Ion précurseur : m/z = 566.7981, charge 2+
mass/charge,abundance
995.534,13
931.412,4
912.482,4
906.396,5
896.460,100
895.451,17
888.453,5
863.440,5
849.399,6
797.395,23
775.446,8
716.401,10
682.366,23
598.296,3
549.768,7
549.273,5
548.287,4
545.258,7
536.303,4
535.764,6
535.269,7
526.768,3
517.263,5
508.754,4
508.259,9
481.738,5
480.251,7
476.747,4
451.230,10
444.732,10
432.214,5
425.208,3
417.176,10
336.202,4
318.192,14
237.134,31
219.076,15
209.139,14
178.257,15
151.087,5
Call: HVVDFFNRV [99%]
Mods: none; Precursor mass error: -0.8 ppm; Explained intensity: 56%; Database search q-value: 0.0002; Protein's organism: Homo sapiens; Measured neutral mass: 1131.582 Da; Residues the ladder does not order: F6-R8
Assigned peaks: 682.366: y5, 797.395: y6, 896.460: y7, 995.534: y8, 237.134: b2, 336.202: b3, 451.230: b4, 598.296: b5, 508.259: b8++, 318.192: b3-H2O, 209.139: a2

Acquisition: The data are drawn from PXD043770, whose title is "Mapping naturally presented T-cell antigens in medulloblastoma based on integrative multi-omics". The origin of the sample is Homo sapiens. Experimental condition: material: brain tumor tissue; clinical group: medulloblastoma; extract: HLA class I immunoprecipitation (W6/32). No enzymatic digestion preceded the measurement of these peptides. Spectra were acquired by CID fragmentation; the instrument was Orbitrap Fusion Lumos.